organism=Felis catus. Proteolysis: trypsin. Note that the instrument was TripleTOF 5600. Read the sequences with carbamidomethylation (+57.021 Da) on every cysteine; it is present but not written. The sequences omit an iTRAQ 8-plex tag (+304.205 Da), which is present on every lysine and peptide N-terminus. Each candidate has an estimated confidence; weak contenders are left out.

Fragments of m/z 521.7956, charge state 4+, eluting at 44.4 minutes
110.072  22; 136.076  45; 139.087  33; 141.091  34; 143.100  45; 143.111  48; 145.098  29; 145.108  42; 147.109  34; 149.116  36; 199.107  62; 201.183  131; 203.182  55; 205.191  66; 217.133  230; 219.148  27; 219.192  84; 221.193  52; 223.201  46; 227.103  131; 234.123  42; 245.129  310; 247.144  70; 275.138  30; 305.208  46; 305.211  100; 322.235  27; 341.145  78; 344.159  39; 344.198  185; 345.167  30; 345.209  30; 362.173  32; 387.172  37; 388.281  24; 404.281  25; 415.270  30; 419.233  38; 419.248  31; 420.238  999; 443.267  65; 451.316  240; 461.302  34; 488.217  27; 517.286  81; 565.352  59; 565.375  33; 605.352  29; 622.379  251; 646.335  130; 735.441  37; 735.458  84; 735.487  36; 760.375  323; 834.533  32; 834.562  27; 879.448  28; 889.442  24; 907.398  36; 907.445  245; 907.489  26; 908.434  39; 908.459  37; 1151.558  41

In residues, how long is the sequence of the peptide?
Residue count: 13.

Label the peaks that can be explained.
420.238	b1
760.375	b4
245.129	internal FP
622.379	y3
907.445	b5
451.316	y1
217.133	internal FP-CO
344.198	internal PFV
227.103	internal PE
646.335	b3
305.211	intact tag
735.458	y4
517.286	b2
341.145	internal PEN
247.144	internal FV
443.267	internal PFVV
199.107	internal PE-CO
565.352	y2
1151.558	b7
834.533	y5
605.352	y3-NH3
879.448	a5
219.148	internal FV-CO
889.442	b5-H2O

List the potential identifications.
DPENFPFVVLGNK 99%

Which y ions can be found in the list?
y1, y2, y3, y4 and y5.

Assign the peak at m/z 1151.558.
Assignment for m/z 1151.558: b7, i.e. the first 7 residues (DPENFPF), charge 1+.

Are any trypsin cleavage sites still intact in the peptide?
No site was missed.